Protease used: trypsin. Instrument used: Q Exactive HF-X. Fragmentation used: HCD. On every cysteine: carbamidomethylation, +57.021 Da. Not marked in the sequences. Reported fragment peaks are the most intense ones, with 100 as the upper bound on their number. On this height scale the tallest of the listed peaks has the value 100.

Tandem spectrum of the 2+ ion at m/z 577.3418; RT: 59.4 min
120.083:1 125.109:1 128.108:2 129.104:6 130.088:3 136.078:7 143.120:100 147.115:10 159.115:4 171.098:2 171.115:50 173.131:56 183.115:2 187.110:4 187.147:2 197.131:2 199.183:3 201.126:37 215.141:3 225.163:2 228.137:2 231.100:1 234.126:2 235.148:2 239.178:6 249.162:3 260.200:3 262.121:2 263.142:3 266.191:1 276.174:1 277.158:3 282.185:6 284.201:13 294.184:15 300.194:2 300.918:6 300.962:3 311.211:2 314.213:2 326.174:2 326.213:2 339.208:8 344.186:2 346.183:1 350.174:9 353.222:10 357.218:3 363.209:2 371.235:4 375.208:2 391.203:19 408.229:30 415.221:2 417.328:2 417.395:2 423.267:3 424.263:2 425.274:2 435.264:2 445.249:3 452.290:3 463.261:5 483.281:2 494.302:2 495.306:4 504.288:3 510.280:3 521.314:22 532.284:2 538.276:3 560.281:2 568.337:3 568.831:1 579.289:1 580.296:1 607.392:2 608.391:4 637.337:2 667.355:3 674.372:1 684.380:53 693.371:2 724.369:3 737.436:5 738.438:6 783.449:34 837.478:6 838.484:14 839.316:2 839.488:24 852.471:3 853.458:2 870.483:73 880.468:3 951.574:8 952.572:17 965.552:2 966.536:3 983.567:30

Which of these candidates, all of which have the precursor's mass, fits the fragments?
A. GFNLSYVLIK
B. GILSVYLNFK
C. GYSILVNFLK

B fits best. Matching b and y ions: 2 for A, 11 for B and 3 for C.

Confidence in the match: secure, 99%
Fragment annotation: [(143.12, "a(2)+"), (870.48, "y(7)+"), (684.38, "y(5)+"), (171.12, "b(2)+"), (783.45, "y(6)+"), (983.57, "y(8)+"), (408.23, "y(3)+"), (521.31, "y(4)+"), (391.20, "y(3)-NH3+"), (294.18, "y(2)+"), (284.20, "b(3)+"), (147.12, "y(1)+"), (353.22, "b(4)-H2O+"), (350.17, "SVY internal"), (136.08, "Y immonium"), (282.19, "LSV-H2O internal"), (129.10, "y(1)-H2O+"), (463.26, "LSVY internal"), (371.24, "b(4)+"), (187.11, "SV internal"), (159.12, "SV-CO internal"), (277.16, "y(2)-NH3+"), (130.09, "y(1)-NH3+"), (667.36, "y(5)-NH3+"), (852.47, "y(7)-H2O+"), (263.14, "VY internal"), (568.34, "prec-H2O++"), (504.29, "y(4)-NH3+"), (966.54, "y(8)-NH3+"), (538.28, "YLNF internal"), (452.29, "b(5)-H2O+"), (234.13, "NF-CO internal"), (965.55, "y(8)-H2O+"), (228.14, "LN internal"), (853.46, "y(7)-NH3+"), (300.19, "LSV internal"), (235.15, "VY-CO internal"), (483.28, "y(8)-H2O++"), (262.12, "NF internal"), (375.21, "LNF internal"), (120.08, "F immonium"), (276.17, "y(2)-H2O+"), (568.83, "prec-NH3++"), (266.19, "b(3)-H2O+")]
Probable second peptide in the scan: SLITELAYLK, charge 2, m/z 575.85; its peaks: b(2)+ 201.13, y(2)+ 260.20, b(3)+ 314.21, y(3)+ 423.27, y(4)+ 494.30, y(5)+ 607.39, y(7)+ 837.48